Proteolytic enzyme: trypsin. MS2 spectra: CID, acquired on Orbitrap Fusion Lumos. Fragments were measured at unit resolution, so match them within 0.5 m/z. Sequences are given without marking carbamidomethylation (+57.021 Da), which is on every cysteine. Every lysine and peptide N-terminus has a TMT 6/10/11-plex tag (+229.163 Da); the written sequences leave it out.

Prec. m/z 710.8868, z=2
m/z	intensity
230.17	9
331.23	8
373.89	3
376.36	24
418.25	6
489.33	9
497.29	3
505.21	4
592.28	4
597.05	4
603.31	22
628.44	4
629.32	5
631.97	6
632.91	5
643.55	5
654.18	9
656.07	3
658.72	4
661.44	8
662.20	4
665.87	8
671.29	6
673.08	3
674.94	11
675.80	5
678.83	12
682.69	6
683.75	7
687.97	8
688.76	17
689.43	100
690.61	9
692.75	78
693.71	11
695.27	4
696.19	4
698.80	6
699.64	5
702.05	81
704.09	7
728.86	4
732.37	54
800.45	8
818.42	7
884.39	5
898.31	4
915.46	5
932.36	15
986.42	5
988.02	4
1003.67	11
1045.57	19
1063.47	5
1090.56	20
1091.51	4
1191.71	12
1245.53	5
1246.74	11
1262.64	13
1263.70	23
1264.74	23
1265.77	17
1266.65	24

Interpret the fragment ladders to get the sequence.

The precursor at m/z 710.8868, charge 2+, has a neutral mass of 1419.759 Da.

y ladder as read from the C-terminus, with water plus a proton (19.018) as the base:
y1 376.36: +357.34 = K(+229.16)
y2 505.21: +128.85 = E
y3 592.28: +87.07 = S
y4 689.43: +97.15 = P
y5 818.42: +128.99 = E
y6 932.36: +113.94 = N
y7 1003.67: +71.31 = A
y8 1090.56: +86.89 = S
Last y -> MH+ (whole peptide): 330.21 = T with the terminal +229.16

Start at 1.007 (a proton) and follow the b series from the N-terminus:
b1 331.23: +330.22 = T with the terminal +229.16
b2 418.25: +87.02 = S
b3 489.33: +71.08 = A
b4 603.31: +113.98 = N
b5 732.37: +129.06 = E
b? 1045.57: +313.20 = an unassigned stretch
The last b ion falls 357.19 short of MH+ minus water, which corresponds to K(+229.16)

Answer: the peptide is TSANEPSEK, with calculated mass 1419.761 Da.

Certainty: firm
Fragment assignments: 376.36 y1 +K, 505.21 y2 +E, 592.28 y3 +S, 689.43 y4 +P, 818.42 y5 +E, 932.36 y6 +N, 1003.67 y7 +A, 1090.56 y8 +S, 331.23 b1 +T, 418.25 b2 +S, 489.33 b3 +A, 603.31 b4 +N, 732.37 b5 +E, 1045.57 b8 +PSE, 800.45 y5-18, 915.46 y6-17, 702.05 precursor-18(2+), 690.61 y4 M+1, 1091.51 y8 M+1